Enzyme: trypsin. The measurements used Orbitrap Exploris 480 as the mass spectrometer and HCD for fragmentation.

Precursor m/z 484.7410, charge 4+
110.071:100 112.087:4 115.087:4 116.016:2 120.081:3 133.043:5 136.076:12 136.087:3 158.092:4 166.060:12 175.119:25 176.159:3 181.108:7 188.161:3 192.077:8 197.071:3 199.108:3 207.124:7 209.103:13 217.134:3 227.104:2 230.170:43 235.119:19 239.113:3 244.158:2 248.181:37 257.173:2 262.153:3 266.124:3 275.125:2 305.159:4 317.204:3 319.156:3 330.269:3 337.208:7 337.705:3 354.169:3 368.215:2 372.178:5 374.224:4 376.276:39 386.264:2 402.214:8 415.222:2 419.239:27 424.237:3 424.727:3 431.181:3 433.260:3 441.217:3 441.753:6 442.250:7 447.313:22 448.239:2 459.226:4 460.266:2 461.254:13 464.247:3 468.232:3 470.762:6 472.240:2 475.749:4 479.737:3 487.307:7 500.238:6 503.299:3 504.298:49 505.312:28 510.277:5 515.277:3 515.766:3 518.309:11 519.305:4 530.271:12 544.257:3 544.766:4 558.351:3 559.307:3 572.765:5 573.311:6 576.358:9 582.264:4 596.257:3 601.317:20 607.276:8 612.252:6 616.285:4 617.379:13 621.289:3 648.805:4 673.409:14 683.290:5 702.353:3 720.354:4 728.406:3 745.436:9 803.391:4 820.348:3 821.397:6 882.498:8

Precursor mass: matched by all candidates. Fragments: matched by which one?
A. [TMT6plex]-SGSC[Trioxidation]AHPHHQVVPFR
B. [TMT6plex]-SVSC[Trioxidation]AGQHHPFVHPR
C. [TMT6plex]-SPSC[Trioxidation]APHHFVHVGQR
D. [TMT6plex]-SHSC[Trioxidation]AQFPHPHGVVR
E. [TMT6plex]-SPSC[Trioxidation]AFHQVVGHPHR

Answer: A
Matched b and y ions: 15 for A, 3 for B, 3 for C, 2 for D and 2 for E.

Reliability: high, 90%
Interpreted peaks: immonium H = 110.071 | immonium R-NH3 = 112.087 | immonium F = 120.081 | y1-NH3 = 158.092 | y1 = 175.119 | tag ion = 230.170 | y2-NH3 = 305.159 | b1 = 317.204 | int. HPH = 372.178 | b2 = 374.224 | y3-NH3 = 402.214 | y3 = 419.239 | a3 = 433.260 | y7²⁺ = 441.753 | b3 = 461.254 | int. PHHQ = 500.238 | y8²⁺ = 510.277 | y4 = 518.309 | b9²⁺ = 596.257 | b4 = 612.252 | y5 = 617.379 | b5 = 683.290 | y6-NH3 = 728.406 | y6 = 745.436 | b6 = 820.348 | y7 = 882.498